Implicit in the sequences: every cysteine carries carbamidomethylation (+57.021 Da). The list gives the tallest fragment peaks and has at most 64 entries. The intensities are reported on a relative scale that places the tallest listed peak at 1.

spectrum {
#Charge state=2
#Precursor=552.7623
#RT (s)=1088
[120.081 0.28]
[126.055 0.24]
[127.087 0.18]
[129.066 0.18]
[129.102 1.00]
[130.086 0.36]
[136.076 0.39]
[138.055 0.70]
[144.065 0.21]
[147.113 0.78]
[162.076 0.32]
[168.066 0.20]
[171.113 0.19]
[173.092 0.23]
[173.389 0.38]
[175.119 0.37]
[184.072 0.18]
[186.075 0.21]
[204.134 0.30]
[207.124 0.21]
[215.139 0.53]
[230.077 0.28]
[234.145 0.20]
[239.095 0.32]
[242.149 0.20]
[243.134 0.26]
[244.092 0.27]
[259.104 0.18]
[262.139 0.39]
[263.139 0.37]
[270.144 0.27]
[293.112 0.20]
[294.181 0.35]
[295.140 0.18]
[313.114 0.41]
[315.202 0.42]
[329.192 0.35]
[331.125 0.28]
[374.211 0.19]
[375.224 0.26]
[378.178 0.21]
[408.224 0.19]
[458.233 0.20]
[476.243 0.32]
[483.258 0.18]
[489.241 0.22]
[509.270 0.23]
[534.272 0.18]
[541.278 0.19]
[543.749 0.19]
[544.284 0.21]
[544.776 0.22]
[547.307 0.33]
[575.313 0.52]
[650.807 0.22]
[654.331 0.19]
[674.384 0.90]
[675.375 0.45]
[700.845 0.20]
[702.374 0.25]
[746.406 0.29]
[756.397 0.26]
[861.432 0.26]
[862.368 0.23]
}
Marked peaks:
* 147.11 = y1+ +K
* 262.14 = y2+ +D
* 375.22 = y3+ +L
* 547.31 = y5+ +TA
* 746.41 = y7+ +AQ
* 861.43 = y8+ +D
* 129.07 = b2+ +AG
* 244.09 = b3+ +D
* 129.10 = y1-H2O+
* 130.09 = y1-NH3+
Interpretation: AGDDAQTALDK
Assignment confidence: almost certain, 99%
Mods: none; Chemical formula: C44H73N13O20; Theoretical neutral mass: 1103.5095 Da; Precursor mass error: +0.5 ppm; Share of listed intensity explained: 21%; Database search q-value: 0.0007; Precursor neutral mass: 1103.510 Da; Residues whose order the peaks leave open: A1-G2, A5-Q6, T7-A8

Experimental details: Recorded for this sample: organism: human gut microbiota; material: fecal microbes (stool). Protease: trypsin. The mass spectrometer used was Orbitrap Fusion, with HCD as the fragmentation method.